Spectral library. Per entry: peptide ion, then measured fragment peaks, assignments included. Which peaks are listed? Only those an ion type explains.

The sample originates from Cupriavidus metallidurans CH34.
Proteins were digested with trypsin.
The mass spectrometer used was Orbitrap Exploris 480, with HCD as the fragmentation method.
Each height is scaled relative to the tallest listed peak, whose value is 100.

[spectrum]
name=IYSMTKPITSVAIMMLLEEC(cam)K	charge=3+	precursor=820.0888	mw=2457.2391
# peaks
249.160 <93%> a2; 277.153 <37%> b2; 289.134 <23%> y2-H2O; 307.144 <100%> y2; 418.179 <29%> y3-H2O; 436.187 <23%> y3; 552.791 <25%> b10-H2O²⁺; 565.230 <74%> y4; 602.319 <30%> b11-H2O²⁺; 646.842 <28%> b12²⁺
678.310 <87%> y5; 791.396 <73%> y6; 922.442 <66%> y7; 1035.476 <23%> y8-H2O; 1053.481 <79%> y8; 1122.586 <49%> b10; 1166.560 <48%> y9; 1292.705 <38%> b12
Estimated confidence: confident

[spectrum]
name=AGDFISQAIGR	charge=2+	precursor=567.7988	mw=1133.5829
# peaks
120.081 <33%> imm. F; 129.066 <11%> b2; 157.133 <4%> AI-CO internal; 158.093 <3%> y1-NH3; 175.119 <8%> y1; 185.128 <5%> AI internal; 201.123 <1%> IS internal; 215.115 <4%> y2-NH3; 216.097 <3%> a3; 232.140 <14%> y2
233.165 <8%> FI-CO internal; 235.108 <10%> DF-CO internal; 244.093 <47%> b3; 261.160 <3%> FI internal; 263.103 <4%> DF internal; 287.136 <8%> SQA internal; 320.124 <6%> GDF internal; 328.197 <2%> y3-NH3; 345.224 <6%> y3; 363.166 <26%> a4
376.184 <1%> DFI internal; 391.161 <10%> b4; 400.219 <3%> ISQA internal; 416.262 <12%> y4; 476.251 <5%> a5; 504.245 <1%> b5; 527.297 <3%> y5-NH3; 544.319 <12%> y5; 613.341 <2%> y6-H2O; 614.329 <3%> y6-NH3
631.352 <100%> y6; 726.422 <2%> y7-H2O; 744.435 <42%> y7; 891.505 <10%> y8; 1006.531 <3%> y9; 1063.560 <2%> y10
Estimated confidence: confident

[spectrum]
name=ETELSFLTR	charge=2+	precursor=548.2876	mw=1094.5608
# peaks
120.081 <10%> imm. F; 158.094 <3%> y1-NH3; 173.128 <3%> LS-CO internal; 175.119 <27%> y1; 197.129 <6%> LT-H2O internal; 201.123 <7%> LS internal; 203.102 <17%> a2; 207.113 <5%> SF-CO internal; 213.087 <26%> b2-H2O; 215.138 <7%> LT internal
231.097 <12%> b2; 235.108 <5%> SF internal; 243.134 <4%> EL internal; 259.140 <9%> y2-NH3; 276.167 <15%> y2; 342.130 <17%> b3-H2O; 348.192 <3%> LSF internal; 360.141 <5%> b3; 372.225 <4%> y3-NH3; 389.250 <22%> y3
536.319 <28%> y4; 605.339 <3%> y5-H2O; 606.327 <3%> y5-NH3; 623.351 <100%> y5; 736.436 <42%> y6; 847.470 <9%> y7-H2O; 865.476 <36%> y7
Estimated confidence: confident